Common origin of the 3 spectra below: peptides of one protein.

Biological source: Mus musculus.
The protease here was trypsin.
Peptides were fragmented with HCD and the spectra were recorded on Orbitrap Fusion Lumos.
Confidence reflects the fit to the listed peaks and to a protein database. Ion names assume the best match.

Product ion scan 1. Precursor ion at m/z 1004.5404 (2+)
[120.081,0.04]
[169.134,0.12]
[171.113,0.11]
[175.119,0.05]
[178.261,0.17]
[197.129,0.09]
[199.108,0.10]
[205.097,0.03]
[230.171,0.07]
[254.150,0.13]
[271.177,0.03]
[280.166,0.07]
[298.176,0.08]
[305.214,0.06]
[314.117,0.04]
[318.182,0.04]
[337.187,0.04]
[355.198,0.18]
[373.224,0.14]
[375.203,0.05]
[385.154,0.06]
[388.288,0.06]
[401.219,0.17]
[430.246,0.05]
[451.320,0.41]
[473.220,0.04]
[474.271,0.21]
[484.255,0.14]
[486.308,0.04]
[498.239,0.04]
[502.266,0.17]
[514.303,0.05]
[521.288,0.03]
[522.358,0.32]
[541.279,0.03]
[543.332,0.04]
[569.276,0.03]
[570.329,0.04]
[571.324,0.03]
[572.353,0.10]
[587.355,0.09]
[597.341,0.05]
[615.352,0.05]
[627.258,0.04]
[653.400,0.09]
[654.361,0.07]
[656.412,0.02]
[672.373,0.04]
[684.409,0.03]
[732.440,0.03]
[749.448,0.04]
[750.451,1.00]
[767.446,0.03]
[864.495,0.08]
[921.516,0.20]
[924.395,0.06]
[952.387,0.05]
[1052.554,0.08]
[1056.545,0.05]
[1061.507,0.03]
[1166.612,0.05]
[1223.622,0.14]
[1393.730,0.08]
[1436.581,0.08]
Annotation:
120.081  immonium F
169.134  int. PV-CO
171.113  a2
197.129  int. PV
199.108  b2
205.097  int. GF
254.150  int. PVG
280.166  b3-H2O
298.176  b3
305.214  intact tag
318.182  int. GFI
337.187  b4-H2O
355.198  b4
375.203  int. GFIG
401.219  int. PVGF
451.320  y1
474.271  a5
484.255  b5-H2O
502.266  b5
514.303  int. PVGFI
522.358  y2
571.324  int. PVGFIG
587.355  a6
597.341  b6-H2O
615.352  b6
653.400  y3
654.361  b7-H2O
672.373  b7
732.440  y4-H2O
750.451  y4
767.446  b8-H2O
864.495  y5
921.516  y6
1052.554  y7
1223.622  y9
1393.730  y11
Call: TPVGFIGLGNMGNPMAK[TMTpro]
How sure: 0.99

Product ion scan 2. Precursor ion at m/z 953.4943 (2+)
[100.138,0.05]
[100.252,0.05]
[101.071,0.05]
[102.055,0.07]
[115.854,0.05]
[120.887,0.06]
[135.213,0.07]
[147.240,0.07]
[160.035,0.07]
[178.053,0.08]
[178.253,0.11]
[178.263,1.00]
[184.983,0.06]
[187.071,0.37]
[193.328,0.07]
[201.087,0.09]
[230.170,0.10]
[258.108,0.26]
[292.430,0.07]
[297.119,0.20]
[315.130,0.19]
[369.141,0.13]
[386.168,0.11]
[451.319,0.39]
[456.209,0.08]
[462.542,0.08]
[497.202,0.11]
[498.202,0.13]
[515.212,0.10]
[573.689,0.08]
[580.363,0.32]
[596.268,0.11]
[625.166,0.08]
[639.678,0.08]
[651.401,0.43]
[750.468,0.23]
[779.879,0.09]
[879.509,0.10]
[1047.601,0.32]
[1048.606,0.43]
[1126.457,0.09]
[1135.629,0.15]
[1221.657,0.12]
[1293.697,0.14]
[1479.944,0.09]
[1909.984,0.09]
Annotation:
101.071  immonium Q
102.055  a1
201.087  b2
258.108  b3
297.119  int. GEQ-H2O
315.130  int. GEQ
369.141  b4-H2O
386.168  int. AGEQ
451.319  y1
497.202  b5-H2O
515.212  b5
580.363  y2
596.268  b6-H2O
651.401  y3
750.468  y4
879.509  y5
1047.601  y7
1221.657  y9
Call: EAGEQVASSPAEVAEK[TMTpro]
How sure: 0.99

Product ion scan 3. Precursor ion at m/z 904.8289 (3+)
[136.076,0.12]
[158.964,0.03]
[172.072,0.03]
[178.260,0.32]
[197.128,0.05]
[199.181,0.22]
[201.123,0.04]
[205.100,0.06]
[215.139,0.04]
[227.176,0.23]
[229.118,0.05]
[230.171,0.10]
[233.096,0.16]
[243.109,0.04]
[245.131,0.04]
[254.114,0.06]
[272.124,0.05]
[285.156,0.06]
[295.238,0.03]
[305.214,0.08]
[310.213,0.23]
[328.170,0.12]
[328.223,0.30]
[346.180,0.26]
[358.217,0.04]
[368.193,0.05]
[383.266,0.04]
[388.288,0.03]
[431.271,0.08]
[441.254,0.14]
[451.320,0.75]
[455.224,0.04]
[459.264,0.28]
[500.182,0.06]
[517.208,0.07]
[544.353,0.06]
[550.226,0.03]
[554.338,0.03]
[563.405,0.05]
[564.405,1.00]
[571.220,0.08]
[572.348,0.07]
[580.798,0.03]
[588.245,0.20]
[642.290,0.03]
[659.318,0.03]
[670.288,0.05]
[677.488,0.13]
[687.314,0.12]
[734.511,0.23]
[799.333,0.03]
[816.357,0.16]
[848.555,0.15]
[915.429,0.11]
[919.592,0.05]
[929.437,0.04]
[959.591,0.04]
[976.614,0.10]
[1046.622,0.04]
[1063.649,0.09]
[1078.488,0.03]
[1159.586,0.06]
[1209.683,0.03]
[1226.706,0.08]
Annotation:
136.076  immonium Y
172.072  int. NG
197.128  int. IT-H2O
199.181  a2
201.123  int. VE-CO
205.100  int. TM-CO
215.139  int. IT
227.176  b2
229.118  int. VE
233.096  int. TM
243.109  int. GAN
245.131  int. ML
254.114  int. PSS-H2O
272.124  int. PSS
285.156  int. NAV
305.214  intact tag
310.213  b3-H2O
328.170  int. ITM-H2O
328.223  b3
346.180  int. ITM
431.271  a4
441.254  b4-H2O
451.320  y1
459.264  b4
517.208  int. PSSMN
544.353  a5
554.338  b5-H2O
564.405  y2
572.348  b5
588.245  int. PSSMNA
677.488  y3
734.511  y4
848.555  y5
919.592  y6
959.591  y7-NH3
976.614  y7
1046.622  y8-NH3
1063.649  y8
1159.586  b11
1209.683  y9-NH3
1226.706  y9
Call: IITMLPSSMNAVEVYSGANGILK[TMTpro]
How sure: 0.99

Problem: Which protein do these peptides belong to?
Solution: 3-hydroxyisobutyrate dehydrogenase, mitochondrial (Hibadh, Q99L13).

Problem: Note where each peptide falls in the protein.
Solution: TPVGFIGLGNMGNPMAK (39-55), EAGEQVASSPAEVAEK (79-94), IITMLPSSMNAVEVYSGANGILK (98-120).

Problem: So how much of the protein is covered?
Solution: Coverage = 56/335 residues = 17%.